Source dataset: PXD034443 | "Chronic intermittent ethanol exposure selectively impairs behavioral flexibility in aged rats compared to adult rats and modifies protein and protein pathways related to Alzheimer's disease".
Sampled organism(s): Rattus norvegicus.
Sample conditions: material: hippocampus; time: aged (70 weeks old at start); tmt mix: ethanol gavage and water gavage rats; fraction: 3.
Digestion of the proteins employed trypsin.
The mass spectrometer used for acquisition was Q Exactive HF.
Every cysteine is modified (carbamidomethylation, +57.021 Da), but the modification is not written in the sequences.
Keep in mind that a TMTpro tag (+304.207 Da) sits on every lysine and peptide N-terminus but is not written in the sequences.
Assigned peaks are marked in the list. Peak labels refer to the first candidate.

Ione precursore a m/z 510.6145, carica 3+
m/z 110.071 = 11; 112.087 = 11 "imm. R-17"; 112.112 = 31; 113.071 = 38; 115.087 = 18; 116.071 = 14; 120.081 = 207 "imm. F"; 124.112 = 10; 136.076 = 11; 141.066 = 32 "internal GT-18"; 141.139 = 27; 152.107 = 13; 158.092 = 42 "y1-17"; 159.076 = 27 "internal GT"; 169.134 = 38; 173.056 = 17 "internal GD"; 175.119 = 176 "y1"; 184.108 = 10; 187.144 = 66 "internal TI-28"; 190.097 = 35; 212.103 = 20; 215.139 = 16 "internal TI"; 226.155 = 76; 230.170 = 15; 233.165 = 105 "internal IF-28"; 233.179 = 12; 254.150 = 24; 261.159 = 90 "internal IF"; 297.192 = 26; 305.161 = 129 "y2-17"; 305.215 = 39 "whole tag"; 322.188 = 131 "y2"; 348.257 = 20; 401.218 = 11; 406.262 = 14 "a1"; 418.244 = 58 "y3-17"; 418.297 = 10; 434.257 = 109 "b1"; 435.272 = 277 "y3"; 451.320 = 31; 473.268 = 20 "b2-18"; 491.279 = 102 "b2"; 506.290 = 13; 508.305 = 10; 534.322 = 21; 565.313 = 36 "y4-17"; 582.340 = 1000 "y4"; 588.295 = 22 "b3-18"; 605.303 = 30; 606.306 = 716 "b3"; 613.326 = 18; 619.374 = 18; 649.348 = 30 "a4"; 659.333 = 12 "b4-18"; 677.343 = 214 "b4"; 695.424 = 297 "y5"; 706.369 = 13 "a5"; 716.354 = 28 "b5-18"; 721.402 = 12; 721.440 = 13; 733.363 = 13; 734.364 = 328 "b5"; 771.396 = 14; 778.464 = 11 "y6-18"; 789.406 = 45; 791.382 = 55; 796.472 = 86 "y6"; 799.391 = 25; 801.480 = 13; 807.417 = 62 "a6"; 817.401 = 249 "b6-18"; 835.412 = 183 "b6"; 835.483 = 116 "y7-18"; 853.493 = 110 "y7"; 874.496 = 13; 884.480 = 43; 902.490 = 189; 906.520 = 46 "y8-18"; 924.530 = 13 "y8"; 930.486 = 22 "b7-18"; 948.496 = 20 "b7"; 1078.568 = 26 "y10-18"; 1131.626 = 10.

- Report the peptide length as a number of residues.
  The peptide has 11 residues.

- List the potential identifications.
  - EGDAGTIFLFR, confident, 99%

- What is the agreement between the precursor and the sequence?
  Calculation gives m/z 510.6143, hence an error of +0.4 ppm.